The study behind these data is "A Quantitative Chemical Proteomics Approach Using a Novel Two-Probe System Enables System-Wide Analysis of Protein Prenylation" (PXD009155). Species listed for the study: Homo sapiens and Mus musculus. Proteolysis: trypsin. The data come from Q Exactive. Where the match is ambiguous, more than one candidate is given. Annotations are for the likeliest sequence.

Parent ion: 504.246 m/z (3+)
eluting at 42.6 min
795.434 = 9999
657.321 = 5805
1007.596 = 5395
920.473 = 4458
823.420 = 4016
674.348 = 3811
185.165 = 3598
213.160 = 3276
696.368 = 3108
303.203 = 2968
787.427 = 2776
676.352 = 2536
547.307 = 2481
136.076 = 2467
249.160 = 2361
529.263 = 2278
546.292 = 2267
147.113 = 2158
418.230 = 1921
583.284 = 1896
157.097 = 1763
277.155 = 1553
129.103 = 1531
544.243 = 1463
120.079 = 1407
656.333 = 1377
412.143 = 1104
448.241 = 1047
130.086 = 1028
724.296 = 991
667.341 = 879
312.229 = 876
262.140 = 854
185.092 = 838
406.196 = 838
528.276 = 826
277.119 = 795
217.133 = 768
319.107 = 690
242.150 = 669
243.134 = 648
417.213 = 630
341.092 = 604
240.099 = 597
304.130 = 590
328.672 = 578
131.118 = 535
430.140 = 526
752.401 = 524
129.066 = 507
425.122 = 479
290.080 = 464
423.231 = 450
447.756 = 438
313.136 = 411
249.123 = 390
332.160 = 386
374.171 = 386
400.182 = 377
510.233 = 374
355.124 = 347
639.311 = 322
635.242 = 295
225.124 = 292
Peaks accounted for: 147.113 -> y1 +K, 303.203 -> y3 +GV, 418.230 -> y4 +D, 546.292 -> y5 +Q, 674.348 -> y6 +Q, 787.427 -> y7 +L, 277.155 -> b2 +YL, 406.196 -> b3 +E, 724.296 -> b6 +C[+57.0215]SA, 129.103 -> y1-H2O, 130.086 -> y1-NH3, 528.276 -> y5-H2O, 529.263 -> y5-NH3, 656.333 -> y6-H2O, 657.321 -> y6-NH3, 328.672 -> y6-H2O(2+), 249.160 -> a2, 319.107 -> C[+57.0215]SA internal, 400.182 -> QDGV internal, 136.076 -> immonium Y
Candidate sequences:
1. YLEC[+57.0215]SALQQDGVK, very high, 99%
Molecular formula: C64H103N17O23S | Theoretical neutral mass: 1509.7133 Da | Species: Homo sapiens | Observed mass: 1509.716 Da